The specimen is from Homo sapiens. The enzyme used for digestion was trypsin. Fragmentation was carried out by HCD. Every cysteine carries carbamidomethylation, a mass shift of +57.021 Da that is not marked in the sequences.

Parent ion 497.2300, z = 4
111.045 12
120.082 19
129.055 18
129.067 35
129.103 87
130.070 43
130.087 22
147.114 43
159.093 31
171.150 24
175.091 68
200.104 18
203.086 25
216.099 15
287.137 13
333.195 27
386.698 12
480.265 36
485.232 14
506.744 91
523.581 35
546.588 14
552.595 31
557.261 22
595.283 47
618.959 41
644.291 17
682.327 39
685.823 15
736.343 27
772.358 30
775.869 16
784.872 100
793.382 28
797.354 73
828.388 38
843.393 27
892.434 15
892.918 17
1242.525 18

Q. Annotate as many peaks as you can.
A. y1 = 147.114, y2 = 333.195, y3 = 480.265, y5 = 682.327, y6 = 797.354, y8++ = 506.744, y10 = 1242.525, y11++ = 685.823, y12++ = 736.343, y13++ = 784.872, y13+++ = 523.581, y14++ = 828.388, y14+++ = 552.595, y17+++ = 618.959, b2 = 203.086, y1-H2O = 129.103, y1-NH3 = 130.087, y13-H2O++ = 775.869, b13-NH3++ = 644.291, a2 = 175.091, internal AG = 129.067, internal AGA = 200.104, internal GAS = 216.099, internal AGAS = 287.137, internal PTKDD = 557.261, F immonium = 120.082, W immonium = 159.093

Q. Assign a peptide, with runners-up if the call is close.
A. MAGASPTKDDSKDSDFWK (good)

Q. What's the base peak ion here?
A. The signal at m/z 784.872 is annotated y13++: the last 13 residues (PTKDDSKDSDFWK), charge 2+.

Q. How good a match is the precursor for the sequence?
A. We calculate m/z 497.2282, so the error is +3.6 ppm.

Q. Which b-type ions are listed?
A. b2.

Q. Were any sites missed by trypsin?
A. The chain stayed uncut after K8 and K12, which makes 2.